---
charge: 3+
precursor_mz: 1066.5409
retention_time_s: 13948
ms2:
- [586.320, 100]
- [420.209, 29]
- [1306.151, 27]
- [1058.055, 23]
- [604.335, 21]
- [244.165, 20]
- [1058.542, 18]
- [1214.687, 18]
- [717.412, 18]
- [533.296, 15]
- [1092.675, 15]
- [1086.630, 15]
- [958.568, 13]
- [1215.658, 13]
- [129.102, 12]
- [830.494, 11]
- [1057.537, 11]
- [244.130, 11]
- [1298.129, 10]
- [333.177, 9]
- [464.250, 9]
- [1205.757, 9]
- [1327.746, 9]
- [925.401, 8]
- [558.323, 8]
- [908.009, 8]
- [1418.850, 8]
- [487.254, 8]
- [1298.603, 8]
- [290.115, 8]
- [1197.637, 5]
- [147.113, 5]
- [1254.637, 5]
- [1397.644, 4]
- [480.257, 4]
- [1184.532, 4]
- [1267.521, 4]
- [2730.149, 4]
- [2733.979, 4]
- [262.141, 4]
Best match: KSEAAVPPWVDTNDEETIQQQILALSADK isolated at M+1 (highly likely)
PTMs: none
Monoisotopic mass: 3195.5936 Da
Intensity explained: 63%
Bonds covered: 14 of 28
Protein: Synapse-associated protein 1 (SYAP1, Q96A49)
Species: Homo sapiens
Order not shown by the fragments: K1-A5, P7-T17
Fragment assignments: 129.102 = y1-H2O | 147.113 = y1 | 244.130 = b5(2+) | 262.141 = y2 | 333.177 = y3 | 420.209 = y4 | 487.254 = b5 | 533.296 = y5 | 558.323 = a6 | 586.320 = b6 | 604.335 = y6 | 717.412 = y7 | 830.494 = y8 | 958.568 = y9 | 1086.630 = y10 | 1197.637 = y11-NH3 | 1214.687 = y11 | 1306.151 = y23(2+) | 1327.746 = y12

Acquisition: This sample is of Homo sapiens origin. Digest: trypsin. Fragmentation | HCD.